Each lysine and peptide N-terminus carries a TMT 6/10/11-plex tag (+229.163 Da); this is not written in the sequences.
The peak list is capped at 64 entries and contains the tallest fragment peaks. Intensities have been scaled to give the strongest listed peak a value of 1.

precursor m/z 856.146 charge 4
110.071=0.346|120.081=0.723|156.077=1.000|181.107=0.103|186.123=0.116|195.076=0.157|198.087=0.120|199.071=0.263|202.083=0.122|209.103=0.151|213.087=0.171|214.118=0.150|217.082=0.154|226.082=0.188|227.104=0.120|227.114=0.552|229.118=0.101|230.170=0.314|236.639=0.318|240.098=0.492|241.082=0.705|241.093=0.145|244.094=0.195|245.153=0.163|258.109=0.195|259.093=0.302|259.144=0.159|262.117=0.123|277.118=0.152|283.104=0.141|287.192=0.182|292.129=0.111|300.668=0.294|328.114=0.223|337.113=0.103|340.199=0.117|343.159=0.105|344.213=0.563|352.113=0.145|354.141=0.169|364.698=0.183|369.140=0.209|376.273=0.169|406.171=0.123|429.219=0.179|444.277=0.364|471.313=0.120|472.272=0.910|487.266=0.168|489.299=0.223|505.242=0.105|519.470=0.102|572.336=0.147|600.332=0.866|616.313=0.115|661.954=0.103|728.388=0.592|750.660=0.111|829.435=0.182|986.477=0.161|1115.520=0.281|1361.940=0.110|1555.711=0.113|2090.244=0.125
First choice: GGQQQEEESEEQNEGNSVLSGFNVEFLAH
Confidence: fairly high
Could also be: none in contention
Mods: only the fixed ones | Chemical formula: C141[13C]4H218N39[15N]O56 | Monoisotopic mass: 3420.5545 Da | Intensity explained: 71% | Bond coverage: 12 of 28 | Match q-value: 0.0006 | Cleavage: one end was not made by the enzyme | Residues the ladder does not order: S9-V24
Annotation: {"156.077": "y1", "227.114": "y2", "340.199": "y3", "487.266": "y4", "616.313": "y5", "287.192": "b1", "344.213": "b2", "472.272": "b3", "600.332": "b4", "728.388": "b5", "986.477": "b7", "1115.520": "b8", "209.103": "y2-H2O", "444.277": "a3", "572.336": "a4", "186.123": "NV-CO internal", "199.071": "ES-H2O internal", "202.083": "NS internal", "214.118": "NV internal", "217.082": "ES internal", "226.082": "NE-H2O internal", "229.118": "VE internal", "240.098": "QE-H2O internal", "241.082": "EE-H2O internal", "244.094": "NE internal", "258.109": "QE internal", "259.093": "EE internal", "262.117": "FN internal", "277.118": "EF internal", "292.129": "SGF internal", "343.159": "NVE internal", "406.171": "SGFN internal", "110.071": "imm H", "120.081": "imm F", "230.170": "cleaved tag"}

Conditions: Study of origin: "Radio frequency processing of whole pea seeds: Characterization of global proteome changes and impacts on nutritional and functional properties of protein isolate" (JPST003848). The sample was obtained from Lathyrus oleraceus subsp. oleraceus. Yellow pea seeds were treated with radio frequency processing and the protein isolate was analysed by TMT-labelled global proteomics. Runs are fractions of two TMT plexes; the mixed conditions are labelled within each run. Conditions of this sample: material: seed protein isolate. Protease: trypsin. Acquisition: HCD on Q Exactive.